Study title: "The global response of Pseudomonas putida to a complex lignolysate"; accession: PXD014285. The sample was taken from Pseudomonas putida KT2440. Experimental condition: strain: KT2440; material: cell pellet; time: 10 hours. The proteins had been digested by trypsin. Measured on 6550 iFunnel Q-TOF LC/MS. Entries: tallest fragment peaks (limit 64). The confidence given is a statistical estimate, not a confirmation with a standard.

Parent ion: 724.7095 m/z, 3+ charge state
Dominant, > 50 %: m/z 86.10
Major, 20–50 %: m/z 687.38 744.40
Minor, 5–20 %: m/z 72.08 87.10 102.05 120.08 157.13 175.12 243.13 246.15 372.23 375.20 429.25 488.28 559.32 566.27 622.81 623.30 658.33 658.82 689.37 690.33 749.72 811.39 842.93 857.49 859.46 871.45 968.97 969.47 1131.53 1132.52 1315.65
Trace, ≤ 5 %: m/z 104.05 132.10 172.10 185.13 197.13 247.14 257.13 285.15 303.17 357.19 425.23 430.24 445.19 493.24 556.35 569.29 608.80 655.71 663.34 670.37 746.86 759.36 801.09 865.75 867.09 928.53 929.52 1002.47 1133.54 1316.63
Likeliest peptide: IN[+0.9840]GITEEIMEIALGQALEAR [0.60]; none of these [0.40]
Measured neutral mass: 2171.107 Da
Assignments:
86.10	L/I immonium
87.10	L/I immonium isotope
102.05	E immonium
104.05	M immonium
157.13	int IA-CO
175.12	y1
185.13	int IA
243.13	int EI
246.15	y2
357.19	y3-H2O
375.20	y3
429.25	y8++
488.28	y4
559.32	y5
687.38	y6
744.40	y7
857.49	y8
871.45	b8
928.53	y9
1002.47	b9
1131.53	b10
1315.65	b12